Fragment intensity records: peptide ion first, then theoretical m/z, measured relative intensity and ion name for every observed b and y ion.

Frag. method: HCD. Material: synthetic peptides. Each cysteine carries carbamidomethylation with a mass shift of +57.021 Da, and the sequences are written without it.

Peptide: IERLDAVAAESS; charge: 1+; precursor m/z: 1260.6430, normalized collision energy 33
mz:243.1339 int:7.0 (b2)
mz:399.2350 int:19.0 (b3)
mz:512.3191 int:7.0 (b4)
mz:627.3461 int:100.0 (b5)
mz:698.3832 int:11.0 (b6)
mz:797.4516 int:7.0 (b7)
mz:868.4887 int:9.0 (b8)
mz:939.5258 int:5.0 (b9)
mz:1018.5164 int:24.0 (y10)
mz:1068.5684 int:28.0 (b10)
mz:1155.6005 int:10.0 (b11)

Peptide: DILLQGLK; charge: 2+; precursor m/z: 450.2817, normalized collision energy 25
mz:147.1128 int:2.7 (y1)
mz:229.1183 int:49.3 (b2)
mz:317.2183 int:9.6 (y3)
mz:336.2262 int:11.0 (y6^2)
mz:342.2024 int:12.3 (b3)
mz:445.2769 int:15.1 (y4)
mz:558.3610 int:38.4 (y5)
mz:671.4450 int:100.0 (y6)

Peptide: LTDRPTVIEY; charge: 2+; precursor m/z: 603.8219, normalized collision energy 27
mz:182.0812 int:65.0 (y1)
mz:215.1390 int:8.0 (b2)
mz:311.1237 int:12.0 (y2)
mz:392.2216 int:8.0 (b7^2)
mz:424.2078 int:4.0 (y3)
mz:448.7636 int:12.0 (b8^2)
mz:486.2671 int:5.0 (b4)
mz:513.2849 int:13.0 (b9^2)
mz:684.3675 int:6.0 (b6)
mz:783.4359 int:64.0 (b7)
mz:877.4778 int:2.0 (y7)
mz:896.5200 int:100.0 (b8)
mz:992.5048 int:6.0 (y8)
mz:1025.5626 int:76.0 (b9)
mz:1093.5524 int:2.0 (y9)

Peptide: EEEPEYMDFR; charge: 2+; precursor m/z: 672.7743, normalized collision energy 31
mz:175.1190 int:12.0 (y1)
mz:259.0925 int:29.0 (b2)
mz:322.1874 int:99.0 (y2)
mz:388.1351 int:2.0 (b3)
mz:437.2143 int:22.0 (y3)
mz:479.2104 int:35.0 (y7^2)
mz:568.2548 int:28.0 (y4)
mz:731.3181 int:52.0 (y5)
mz:860.3607 int:28.0 (y6)
mz:957.4135 int:100.0 (y7)
mz:1086.4561 int:14.0 (y8)

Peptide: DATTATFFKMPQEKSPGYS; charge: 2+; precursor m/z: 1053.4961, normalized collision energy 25
mz:269.1132 int:6.0 (y2)
mz:288.1190 int:6.0 (b3)
mz:326.1347 int:3.0 (y3)
mz:389.1667 int:3.0 (b4)
mz:423.1874 int:100.0 (y4)
mz:460.2038 int:7.0 (b5)
mz:510.2195 int:35.0 (y5)
mz:561.2515 int:10.0 (b6)
mz:638.3144 int:13.0 (y6)
mz:708.3199 int:7.0 (b7)
mz:767.3570 int:6.0 (y7)
mz:773.3740 int:4.0 (y13^2)
mz:823.8978 int:9.0 (y14^2)
mz:842.4060 int:27.0 (b15^2)
mz:855.3883 int:10.0 (b8)
mz:859.4163 int:7.0 (y15^2)
mz:890.9324 int:6.0 (b16^2)
mz:909.9402 int:8.0 (y16^2)
mz:919.4431 int:7.0 (b17^2)
mz:960.4641 int:10.0 (y17^2)
mz:983.4833 int:8.0 (b9)
mz:992.4683 int:52.0 (y9)
mz:995.9826 int:15.0 (y18^2)
mz:1000.9747 int:23.0 (b18^2)
mz:1114.5238 int:45.0 (b10)
mz:1123.5088 int:19.0 (y10)
mz:1251.6038 int:13.0 (y11)
mz:1339.6351 int:4.0 (b12)
mz:1398.6722 int:6.0 (y12)
mz:1596.7727 int:4.0 (b14)